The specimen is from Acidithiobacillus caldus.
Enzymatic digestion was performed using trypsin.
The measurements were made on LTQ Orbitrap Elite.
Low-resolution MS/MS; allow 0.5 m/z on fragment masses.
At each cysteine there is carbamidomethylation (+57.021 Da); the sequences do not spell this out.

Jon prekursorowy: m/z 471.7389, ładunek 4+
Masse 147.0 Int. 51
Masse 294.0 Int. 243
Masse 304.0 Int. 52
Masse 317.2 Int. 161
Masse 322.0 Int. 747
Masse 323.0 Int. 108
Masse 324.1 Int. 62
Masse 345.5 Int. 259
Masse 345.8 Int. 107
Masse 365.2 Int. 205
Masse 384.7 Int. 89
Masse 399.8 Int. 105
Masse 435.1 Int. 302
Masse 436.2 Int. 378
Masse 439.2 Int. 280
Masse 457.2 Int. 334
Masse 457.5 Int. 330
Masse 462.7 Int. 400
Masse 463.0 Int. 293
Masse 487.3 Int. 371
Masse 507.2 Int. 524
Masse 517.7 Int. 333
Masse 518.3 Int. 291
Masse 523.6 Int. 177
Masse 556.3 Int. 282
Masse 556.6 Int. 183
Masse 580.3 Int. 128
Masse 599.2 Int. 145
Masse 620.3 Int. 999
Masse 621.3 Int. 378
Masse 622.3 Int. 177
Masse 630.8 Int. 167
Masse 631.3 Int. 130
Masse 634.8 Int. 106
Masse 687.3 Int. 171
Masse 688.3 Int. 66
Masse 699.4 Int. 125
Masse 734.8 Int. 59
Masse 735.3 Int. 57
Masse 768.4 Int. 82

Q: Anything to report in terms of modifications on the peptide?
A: Nope.

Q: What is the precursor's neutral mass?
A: The neutral mass is 1882.926 Da, from (m/z − 1.00728) × 4.

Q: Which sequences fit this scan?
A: QRETTAYHESGHAVVAK (prob. 99%)

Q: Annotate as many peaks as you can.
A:
147.0 → y1 +K
317.2 → y3 +VA
487.3 → y5 +AV
768.4 → y8 +SGH
384.7 → y8++
517.7 → y10++ +HE
345.8 → y10+++
634.8 → y12++ +AY
457.2 → y13+++ +T
687.3 → b6
630.8 → b11++
699.4 → b12++ +H
734.8 → b13++ +A
523.6 → b14+++ +V
556.6 → b15+++ +V
599.2 → y11++ or b5-NH3
688.3 → b6 13C

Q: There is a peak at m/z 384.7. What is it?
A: For m/z 384.7, the assignment is y8++: the last 8 residues (SGHAVVAK), charge 2+.

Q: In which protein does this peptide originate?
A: ATP-dependent zinc metalloprotease FtsH (ftsH, A0A1E7YRT0), residues 413 to 429.

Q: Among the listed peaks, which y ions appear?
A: y1, y3, y5, y8, y10, y12 and y13.